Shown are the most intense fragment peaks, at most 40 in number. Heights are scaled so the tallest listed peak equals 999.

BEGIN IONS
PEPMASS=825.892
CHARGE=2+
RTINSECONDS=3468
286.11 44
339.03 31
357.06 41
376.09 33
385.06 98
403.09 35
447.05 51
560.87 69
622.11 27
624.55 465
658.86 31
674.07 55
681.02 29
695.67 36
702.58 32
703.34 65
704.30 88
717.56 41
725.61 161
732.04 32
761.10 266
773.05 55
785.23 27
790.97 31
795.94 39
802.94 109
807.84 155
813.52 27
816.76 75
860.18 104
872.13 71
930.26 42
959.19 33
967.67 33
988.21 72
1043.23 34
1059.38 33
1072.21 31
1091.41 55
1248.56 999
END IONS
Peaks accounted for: 376.09 = y3 +GYH, 447.05 = y4 +A, 560.87 = y5 +N, 674.07 = y6 +L, 761.10 = y7 +S, 860.18 = y8 +V, 988.21 = y9 +Q, 1248.56 = y11 +PY, 624.55 = y11++, 717.56 = y13++ +SV, 403.09 = b4, 790.97 = b7 +PYQ, 385.06 = b4-H2O, 773.05 = b7-H2O, 872.13 = b8-H2O, 959.19 = b9-H2O, 1072.21 = b10-H2O, 816.76 = precursor-H2O++
First choice: ESSVPYQVSLNAGYH
Match confidence: 99%
Mods: none
Molecular formula: C73H107N19O25
Share of listed intensity explained: 69%
Bonds covered: 9 of 14
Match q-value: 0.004
Organism: Mus musculus
Order taken from the database: E1-S2, S3-V4, P5-Y6, G13-H15

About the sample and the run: Proteolytic enzyme: trypsin. Tandem mass spectra were obtained on Orbitrap Fusion Lumos by means of CID fragmentation. The fragment scans are low resolution (about ±0.5 m/z).